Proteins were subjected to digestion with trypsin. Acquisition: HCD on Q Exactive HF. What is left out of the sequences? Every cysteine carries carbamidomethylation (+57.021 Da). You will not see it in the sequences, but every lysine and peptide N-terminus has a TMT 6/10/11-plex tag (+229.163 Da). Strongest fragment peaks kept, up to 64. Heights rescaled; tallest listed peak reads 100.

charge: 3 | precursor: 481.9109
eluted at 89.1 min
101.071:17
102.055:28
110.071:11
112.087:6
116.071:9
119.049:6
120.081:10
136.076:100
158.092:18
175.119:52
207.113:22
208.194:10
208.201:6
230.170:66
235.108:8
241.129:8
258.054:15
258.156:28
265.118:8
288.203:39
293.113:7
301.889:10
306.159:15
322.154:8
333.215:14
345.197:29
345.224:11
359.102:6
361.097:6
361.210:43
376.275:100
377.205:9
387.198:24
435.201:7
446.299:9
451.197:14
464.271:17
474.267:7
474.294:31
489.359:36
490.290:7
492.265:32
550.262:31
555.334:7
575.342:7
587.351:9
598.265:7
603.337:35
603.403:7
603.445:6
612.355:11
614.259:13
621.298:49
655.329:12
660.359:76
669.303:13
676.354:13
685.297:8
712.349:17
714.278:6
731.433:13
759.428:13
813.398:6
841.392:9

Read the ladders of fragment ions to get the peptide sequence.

Neutral mass 1442.711 Da (precursor m/z 481.9109, 3+).

y series from the C-terminal end, starting value H2O + H+ (19.018):
y1 175.119: +156.101 = R
y2 322.154: +147.035 = M(+15.99)
y3 451.197: +129.043 = E
y4 614.259: +163.062 = Y
y5 685.297: +71.038 = A
y? 841.392: +156.095 = tentatively R, or G + V, order unknown
From the last y ion to the intact peptide (MH+): 602.33 = unidentified residues

b ions, from the N-terminus, starting at a proton (1.007):
b1 361.210: +360.203 = M with the terminal +229.16
b2 474.294: +113.084 = L/I
b3 603.337: +129.043 = E
b4 660.359: +57.022 = G
b5 759.428: +99.069 = V

Peptide: MIEGVAYEM[Oxidation]R | calculated mass: 1442.710 Da. Note that the steps do not separate L from I.

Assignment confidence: almost certain, 99%
Explained peaks: 102.055: E immonium | 112.087: R-NH3 immonium | 136.076: Y immonium | 158.092: y1-NH3 | 175.119: y1 | 230.170: cleaved tag | 258.156: y2-CH4SO | 322.154: y2 | 333.215: a1 | 361.210: b1 | 387.198: y3-CH4SO | 446.299: a2 | 451.197: y3 | 474.294: b2 | 550.262: y4-CH4SO | 575.342: a3 | 603.337: b3 | 614.259: y4 | 621.298: y5-CH4SO | 660.359: b4 | 685.297: y5 | 731.433: a5 | 759.428: b5 | 841.392: y7